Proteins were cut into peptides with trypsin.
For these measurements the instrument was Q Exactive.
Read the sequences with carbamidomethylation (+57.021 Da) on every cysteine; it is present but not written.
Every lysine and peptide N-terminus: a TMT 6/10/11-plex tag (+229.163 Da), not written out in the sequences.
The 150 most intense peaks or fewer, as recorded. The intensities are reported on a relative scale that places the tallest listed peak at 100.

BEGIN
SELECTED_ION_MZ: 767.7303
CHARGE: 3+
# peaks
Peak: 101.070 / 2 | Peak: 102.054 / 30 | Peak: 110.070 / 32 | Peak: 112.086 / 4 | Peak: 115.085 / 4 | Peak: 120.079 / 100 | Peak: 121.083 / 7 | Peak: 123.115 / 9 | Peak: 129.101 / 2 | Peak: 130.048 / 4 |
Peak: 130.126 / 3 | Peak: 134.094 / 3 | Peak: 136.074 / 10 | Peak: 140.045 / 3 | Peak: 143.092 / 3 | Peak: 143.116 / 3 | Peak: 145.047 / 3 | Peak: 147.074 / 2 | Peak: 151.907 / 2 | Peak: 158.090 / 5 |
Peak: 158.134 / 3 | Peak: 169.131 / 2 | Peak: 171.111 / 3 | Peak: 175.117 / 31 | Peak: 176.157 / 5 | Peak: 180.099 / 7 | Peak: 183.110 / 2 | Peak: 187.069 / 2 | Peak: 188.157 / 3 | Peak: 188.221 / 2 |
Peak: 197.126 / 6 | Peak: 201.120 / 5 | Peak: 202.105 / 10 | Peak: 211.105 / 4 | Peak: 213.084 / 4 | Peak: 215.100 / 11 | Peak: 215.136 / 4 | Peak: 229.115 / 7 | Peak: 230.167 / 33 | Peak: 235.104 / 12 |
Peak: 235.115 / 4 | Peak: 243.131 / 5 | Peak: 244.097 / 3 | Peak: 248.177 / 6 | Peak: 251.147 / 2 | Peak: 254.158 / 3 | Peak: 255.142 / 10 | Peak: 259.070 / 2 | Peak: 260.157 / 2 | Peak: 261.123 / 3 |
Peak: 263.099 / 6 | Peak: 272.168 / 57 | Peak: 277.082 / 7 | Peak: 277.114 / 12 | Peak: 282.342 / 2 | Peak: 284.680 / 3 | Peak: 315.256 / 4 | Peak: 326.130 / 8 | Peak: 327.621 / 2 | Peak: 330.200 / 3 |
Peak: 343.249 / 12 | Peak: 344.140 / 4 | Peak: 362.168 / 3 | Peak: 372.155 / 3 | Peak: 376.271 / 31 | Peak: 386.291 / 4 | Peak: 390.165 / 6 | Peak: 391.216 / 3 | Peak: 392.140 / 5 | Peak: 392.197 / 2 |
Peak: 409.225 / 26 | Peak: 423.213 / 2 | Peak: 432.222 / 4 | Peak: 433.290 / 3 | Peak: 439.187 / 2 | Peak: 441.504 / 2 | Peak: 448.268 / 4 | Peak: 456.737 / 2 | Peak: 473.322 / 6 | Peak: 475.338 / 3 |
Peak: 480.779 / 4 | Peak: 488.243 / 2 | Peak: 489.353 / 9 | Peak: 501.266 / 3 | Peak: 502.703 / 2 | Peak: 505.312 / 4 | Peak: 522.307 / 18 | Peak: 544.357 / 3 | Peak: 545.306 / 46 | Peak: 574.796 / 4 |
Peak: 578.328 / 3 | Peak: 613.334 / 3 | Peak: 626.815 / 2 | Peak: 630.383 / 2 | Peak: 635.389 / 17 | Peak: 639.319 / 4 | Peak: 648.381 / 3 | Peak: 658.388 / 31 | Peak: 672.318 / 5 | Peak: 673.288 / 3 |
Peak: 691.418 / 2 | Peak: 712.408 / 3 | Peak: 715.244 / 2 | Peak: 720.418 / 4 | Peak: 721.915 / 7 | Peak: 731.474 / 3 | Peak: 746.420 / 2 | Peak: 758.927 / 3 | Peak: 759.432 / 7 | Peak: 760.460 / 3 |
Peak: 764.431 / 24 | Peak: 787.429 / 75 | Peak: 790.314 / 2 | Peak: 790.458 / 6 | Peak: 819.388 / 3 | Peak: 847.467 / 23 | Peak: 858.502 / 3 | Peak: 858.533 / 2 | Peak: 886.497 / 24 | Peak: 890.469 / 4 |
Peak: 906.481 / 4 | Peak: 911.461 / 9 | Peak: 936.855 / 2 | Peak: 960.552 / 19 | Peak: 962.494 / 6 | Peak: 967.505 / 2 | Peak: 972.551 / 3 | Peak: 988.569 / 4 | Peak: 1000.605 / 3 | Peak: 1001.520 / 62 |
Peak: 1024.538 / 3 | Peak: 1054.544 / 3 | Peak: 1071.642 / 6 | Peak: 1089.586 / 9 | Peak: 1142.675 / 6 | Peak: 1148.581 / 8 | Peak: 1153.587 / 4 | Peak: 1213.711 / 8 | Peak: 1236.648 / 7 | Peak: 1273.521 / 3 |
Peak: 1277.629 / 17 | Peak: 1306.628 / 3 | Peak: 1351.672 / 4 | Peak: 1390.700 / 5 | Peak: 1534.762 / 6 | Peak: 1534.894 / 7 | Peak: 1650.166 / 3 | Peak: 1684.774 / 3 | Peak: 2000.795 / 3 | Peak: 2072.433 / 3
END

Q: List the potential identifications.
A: LSDIEVDFELM[+15.9949]EIIHPR (90%)

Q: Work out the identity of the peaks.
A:
120.079 immonium F
787.429 b(5)
1001.520 b(7)
272.168 y(2)
545.306 b(3)
230.167 intact tag
110.070 immonium H
175.117 y(1)
658.388 b(4)
102.054 immonium E
409.225 y(3)
764.431 y(6)
886.497 b(6)
847.467 y(7)-CH4SO
960.552 y(8)-CH4SO
522.307 y(4)
635.389 y(5)
1277.629 b(9)
277.114 internal FE
343.249 b(1)
235.104 internal DF-CO
215.100 internal VD
255.142 y(2)-NH3
1089.586 y(9)-CH4SO
911.461 y(7)
1148.581 b(8)
326.130 internal EVD-H2O
1236.648 y(10)-CH4SO
229.115 internal DI
121.083 immonium F isotope
759.432 a(5)
277.082 internal M[+15.9949]E
263.099 internal DF
390.165 internal ELM[+15.9949]
243.131 internal IE
1390.700 b(10)
158.090 y(1)-NH3
392.140 internal DFE
201.120 internal DI-CO
215.136 internal IE-CO
235.115 internal HP
315.256 a(1)
1153.587 y(9)
112.086 immonium R-NH3
344.140 internal EVD
362.168 internal VDF
254.158 y(2)-H2O
372.155 internal ELM[+15.9949]-H2O
1024.538 y(8)
261.123 internal LM[+15.9949]
858.502 a(6)
391.216 y(3)-H2O
746.420 y(6)-H2O
392.197 y(3)-NH3
259.070 internal M[+15.9949]E-H2O
251.147 internal IH

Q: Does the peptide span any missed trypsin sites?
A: Zero missed sites.

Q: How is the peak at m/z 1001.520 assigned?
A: The peak at m/z 1001.520 is assigned to b(7), which represents the first 7 residues (LSDIEVD), charge 1+.